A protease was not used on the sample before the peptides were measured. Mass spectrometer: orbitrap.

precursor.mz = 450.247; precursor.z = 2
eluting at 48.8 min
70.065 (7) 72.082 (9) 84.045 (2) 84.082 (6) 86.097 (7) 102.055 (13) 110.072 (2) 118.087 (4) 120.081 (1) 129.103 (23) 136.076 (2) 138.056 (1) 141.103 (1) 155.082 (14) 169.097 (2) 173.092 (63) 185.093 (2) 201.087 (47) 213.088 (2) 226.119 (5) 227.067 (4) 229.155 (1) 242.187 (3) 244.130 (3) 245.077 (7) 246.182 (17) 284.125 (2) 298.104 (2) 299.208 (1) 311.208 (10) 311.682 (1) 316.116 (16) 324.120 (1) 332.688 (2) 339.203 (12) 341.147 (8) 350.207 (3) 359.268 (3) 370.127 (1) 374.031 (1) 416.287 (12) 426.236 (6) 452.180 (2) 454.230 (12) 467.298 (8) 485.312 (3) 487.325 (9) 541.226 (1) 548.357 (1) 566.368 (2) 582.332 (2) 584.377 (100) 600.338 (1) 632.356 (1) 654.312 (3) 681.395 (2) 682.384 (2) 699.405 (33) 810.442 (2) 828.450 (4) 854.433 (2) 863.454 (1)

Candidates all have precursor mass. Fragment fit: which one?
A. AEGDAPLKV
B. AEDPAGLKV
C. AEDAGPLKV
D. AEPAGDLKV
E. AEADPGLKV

B, that is, AEDPAGLKV.

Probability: 99%
Fragment matches: 70.07 Imm-P | 72.08 Imm-V | 84.05 Imm-E-H2O | 84.08 Imm-K-NH3 | 86.10 Imm-L/I | 102.06 Imm-E | 118.09 y1 | 141.10 internal PA-CO | 169.10 internal PA | 173.09 a2 | 185.09 internal DP-CO | 201.09 b2 | 213.09 internal DP | 226.12 internal PAG | 227.07 internal ED-H2O | 229.16 y2-NH3 | 242.19 internal LK | 245.08 internal ED | 246.18 y2 | 284.13 internal DPA | 298.10 b3-H2O | 299.21 internal GLK | 316.12 b3 | 339.20 internal PAGL | 341.15 internal DPAG | 350.21 y7(2+) | 359.27 y3 | 416.29 y4 | 467.30 internal PAGLK | 487.33 y5 | 541.23 b6 | 584.38 y6 | 654.31 b7 | 681.40 y7-H2O | 682.38 y7-NH3 | 699.41 y7 | 810.44 y8-H2O | 828.45 y8